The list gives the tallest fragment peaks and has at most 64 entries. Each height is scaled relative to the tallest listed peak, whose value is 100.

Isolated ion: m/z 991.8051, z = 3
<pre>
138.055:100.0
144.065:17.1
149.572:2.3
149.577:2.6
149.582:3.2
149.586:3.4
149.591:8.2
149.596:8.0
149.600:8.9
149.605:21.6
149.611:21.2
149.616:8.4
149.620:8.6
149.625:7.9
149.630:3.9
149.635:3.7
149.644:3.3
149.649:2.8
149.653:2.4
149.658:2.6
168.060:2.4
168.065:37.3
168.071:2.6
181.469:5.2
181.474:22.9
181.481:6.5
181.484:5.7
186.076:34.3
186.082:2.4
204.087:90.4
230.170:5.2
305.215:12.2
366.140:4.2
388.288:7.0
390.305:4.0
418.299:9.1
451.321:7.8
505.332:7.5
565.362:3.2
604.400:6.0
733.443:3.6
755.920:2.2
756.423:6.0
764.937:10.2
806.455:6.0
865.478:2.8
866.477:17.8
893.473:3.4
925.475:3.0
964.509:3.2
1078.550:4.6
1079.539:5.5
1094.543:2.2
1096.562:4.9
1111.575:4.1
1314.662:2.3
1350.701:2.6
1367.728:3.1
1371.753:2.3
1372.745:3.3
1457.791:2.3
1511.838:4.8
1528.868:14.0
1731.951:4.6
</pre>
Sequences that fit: {"[TMTpro]-LSVEC[Carbamidomethyl]ANK[TMTpro] carrying about 1445 Da of N-glycan of unsettled composition": 0.90}
Explained peaks:
138.055 HexNAc fragment oxonium
144.065 HexNAc fragment oxonium
168.065 HexNAc-2H2O oxonium
186.076 HexNAc-H2O oxonium
204.087 HexNAc oxonium
305.215 intact tag
366.140 HexHexNAc oxonium
390.305 a1
418.299 b1
451.321 y1
505.332 b2
565.362 y2
604.400 b3
733.443 b4
764.937 Y0(2+)
865.478 a5
866.477 Y1(2+)
893.473 b5
925.475 y5
964.509 b6
1078.550 b7
1094.543 y7-17
1111.575 y7
1528.868 Y0
1731.951 Y1

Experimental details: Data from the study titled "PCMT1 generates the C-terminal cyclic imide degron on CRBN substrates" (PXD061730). Organisms in this study: Homo sapiens and Mus musculus. Conditions of this sample: run type: fraction series; material: hippocampus; tmt channels: wild type and Crbn knockout mice (4 each); fraction: 7. Digestion was done with trypsin. Instrument: Orbitrap Eclipse; fragmentation: HCD.